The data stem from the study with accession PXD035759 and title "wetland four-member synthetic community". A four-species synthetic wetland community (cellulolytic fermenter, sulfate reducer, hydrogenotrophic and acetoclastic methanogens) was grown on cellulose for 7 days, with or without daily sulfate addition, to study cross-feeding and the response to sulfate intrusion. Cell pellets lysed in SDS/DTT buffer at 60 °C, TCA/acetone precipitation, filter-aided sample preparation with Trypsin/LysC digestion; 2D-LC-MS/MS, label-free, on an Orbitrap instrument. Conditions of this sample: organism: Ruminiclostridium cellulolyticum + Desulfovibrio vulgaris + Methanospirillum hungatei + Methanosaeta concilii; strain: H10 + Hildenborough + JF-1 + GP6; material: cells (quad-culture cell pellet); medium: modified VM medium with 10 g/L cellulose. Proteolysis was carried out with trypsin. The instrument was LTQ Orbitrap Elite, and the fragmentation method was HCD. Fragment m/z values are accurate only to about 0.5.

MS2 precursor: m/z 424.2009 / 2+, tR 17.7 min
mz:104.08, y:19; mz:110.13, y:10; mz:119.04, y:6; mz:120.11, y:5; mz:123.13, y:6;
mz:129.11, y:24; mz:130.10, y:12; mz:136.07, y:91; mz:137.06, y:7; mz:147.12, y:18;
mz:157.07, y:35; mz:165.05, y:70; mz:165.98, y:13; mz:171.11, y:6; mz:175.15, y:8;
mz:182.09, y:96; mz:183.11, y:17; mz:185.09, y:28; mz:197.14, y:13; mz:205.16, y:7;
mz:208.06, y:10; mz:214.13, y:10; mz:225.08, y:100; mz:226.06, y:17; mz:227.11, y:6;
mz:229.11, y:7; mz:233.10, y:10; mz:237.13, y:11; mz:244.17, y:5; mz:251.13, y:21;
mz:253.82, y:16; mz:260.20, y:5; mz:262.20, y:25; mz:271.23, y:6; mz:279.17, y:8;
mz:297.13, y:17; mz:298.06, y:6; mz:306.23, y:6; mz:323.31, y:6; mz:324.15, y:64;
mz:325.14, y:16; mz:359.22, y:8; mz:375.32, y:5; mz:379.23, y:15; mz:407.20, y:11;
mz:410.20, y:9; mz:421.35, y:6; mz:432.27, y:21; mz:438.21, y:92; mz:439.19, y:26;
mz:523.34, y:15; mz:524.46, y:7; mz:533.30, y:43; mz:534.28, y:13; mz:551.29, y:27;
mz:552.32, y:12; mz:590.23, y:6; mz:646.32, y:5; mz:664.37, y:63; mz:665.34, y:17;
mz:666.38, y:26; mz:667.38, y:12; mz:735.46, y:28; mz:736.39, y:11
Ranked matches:
* SHVNIDY - 0.98
Modified residues: none
Error: +0.1 ppm
Backbone bonds with an ion: 5 of 6
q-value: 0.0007
Source protein: Uncharacterized protein (Ccel_0402, B8I5X0)
Species: Ruminiclostridium cellulolyticum
Measured neutral mass: 846.387 Da
Termini: one end was not made by the enzyme
Order taken from the database: S1-H2
Fragment matches: 182.09 is y(1); 297.13 is y(2); 410.20 is y(3); 225.08 is b(2); 324.15 is b(3); 438.21 is b(4); 551.29 is b(5); 666.38 is b(6); 306.23 is b(3)-H2O; 533.30 is b(5)-H2O; 197.14 is a(2); 523.34 is a(5); 110.13 is H immonium; 136.07 is Y immonium; 439.19 is b(4)+i; 552.32 is b(5)+i; 667.38 is b(6)+i